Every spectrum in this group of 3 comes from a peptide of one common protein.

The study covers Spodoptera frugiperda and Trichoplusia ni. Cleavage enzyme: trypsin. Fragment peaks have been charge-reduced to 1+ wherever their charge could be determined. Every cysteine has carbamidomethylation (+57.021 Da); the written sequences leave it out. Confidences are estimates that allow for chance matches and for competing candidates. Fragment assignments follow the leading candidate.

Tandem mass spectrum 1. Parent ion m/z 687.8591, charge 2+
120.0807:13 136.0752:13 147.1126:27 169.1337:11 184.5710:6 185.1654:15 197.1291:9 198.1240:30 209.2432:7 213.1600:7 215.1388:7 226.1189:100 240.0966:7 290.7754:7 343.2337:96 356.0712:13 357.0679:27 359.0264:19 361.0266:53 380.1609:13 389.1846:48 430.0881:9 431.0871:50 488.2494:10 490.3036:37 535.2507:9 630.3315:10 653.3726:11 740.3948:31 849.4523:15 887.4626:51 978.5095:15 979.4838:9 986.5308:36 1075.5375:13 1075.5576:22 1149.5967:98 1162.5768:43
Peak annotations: 147.1126 = y1 +K, 343.2337 = y3 +PV, 490.3036 = y4 +F, 653.3726 = y5 +Y, 740.3948 = y6 +S, 887.4626 = y7 +F, 986.5308 = y8 +V, 1149.5967 = y9 +Y, 226.1189 = b2 +PQ, 389.1846 = b3 +Y, 488.2494 = b4 +V, 630.3315 = y10-H2O^2, 198.1240 = a2, 169.1337 = internal-PV-CO, 197.1291 = internal-PV, 120.0807 = imm. F, 136.0752 = imm. Y
Ranking:
* PQYVFSYFPVK	0.99

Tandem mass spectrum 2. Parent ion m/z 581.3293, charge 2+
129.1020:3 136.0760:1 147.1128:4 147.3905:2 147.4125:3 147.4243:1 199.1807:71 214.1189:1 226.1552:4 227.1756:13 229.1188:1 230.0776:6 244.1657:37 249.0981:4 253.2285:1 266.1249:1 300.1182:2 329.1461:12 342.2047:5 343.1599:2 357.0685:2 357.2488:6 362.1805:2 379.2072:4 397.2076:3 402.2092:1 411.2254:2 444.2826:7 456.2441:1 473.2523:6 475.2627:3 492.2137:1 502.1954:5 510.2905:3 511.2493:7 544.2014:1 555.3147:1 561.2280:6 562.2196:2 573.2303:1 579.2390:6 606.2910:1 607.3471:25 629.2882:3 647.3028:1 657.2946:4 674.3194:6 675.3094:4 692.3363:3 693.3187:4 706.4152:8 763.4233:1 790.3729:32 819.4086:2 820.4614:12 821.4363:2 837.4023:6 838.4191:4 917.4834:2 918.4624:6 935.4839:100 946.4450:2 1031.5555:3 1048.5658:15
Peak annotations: 147.1128 = y1 +K, 244.1657 = y2 +P, 357.2488 = y3 +L, 444.2826 = y4 +S, 607.3471 = y5 +Y, 706.4152 = y6 +V, 820.4614 = y7 +N, 935.4839 = y8 +D, 1048.5658 = y9 +I, 227.1756 = b2 +LI, 342.2047 = b3 +D, 456.2441 = b4 +N, 555.3147 = b5 +V, 129.1020 = y1-H2O, 226.1552 = y2-H2O, 917.4834 = y8-H2O, 918.4624 = y8-NH3, 199.1807 = a2, 214.1189 = internal-NV, 229.1188 = internal-ID, 230.0776 = internal-DN, 329.1461 = internal-DNV, 343.1599 = internal-IDN, 136.0760 = imm. Y
Ranking:
* LIDNVYSLPK	0.99

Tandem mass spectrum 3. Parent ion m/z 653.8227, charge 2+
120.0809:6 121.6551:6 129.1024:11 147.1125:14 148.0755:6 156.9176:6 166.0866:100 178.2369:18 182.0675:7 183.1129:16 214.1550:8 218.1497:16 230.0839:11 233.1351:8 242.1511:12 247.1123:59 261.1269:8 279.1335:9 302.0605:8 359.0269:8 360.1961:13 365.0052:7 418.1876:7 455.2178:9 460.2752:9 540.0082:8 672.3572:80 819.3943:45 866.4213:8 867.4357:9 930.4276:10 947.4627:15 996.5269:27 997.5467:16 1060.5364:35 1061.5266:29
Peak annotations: 147.1125 = y1 +K, 218.1497 = y2 +A, 460.2752 = y4 +LE, 672.3572 = y6 +PD, 819.3943 = y7 +M(+15.99), 947.4627 = y8 +Q, 1060.5364 = y9 +L, 247.1123 = b2 +VM(+15.99), 360.1961 = b3 +L, 129.1024 = y1-H2O, 930.4276 = y8-NH3, 183.1129 = b2-CH4SO, 214.1550 = internal-LQ-CO, 242.1511 = internal-LQ, 261.1269 = internal-M(+15.99)L, 455.2178 = internal-PDLE
Ranking:
* VM(+15.99)LQM(+15.99)PDLEAK	0.99

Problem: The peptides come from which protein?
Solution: glutathione transferase (LOC113497263, A0A7E5VWQ0, Trichoplusia ni).

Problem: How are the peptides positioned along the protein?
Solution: PQYVFSYFPVK (2-12), VMLQMPDLEAK (166-176), LIDNVYSLPK (183-192).

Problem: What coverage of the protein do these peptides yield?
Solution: Coverage by residue: 32 of 205 (16%).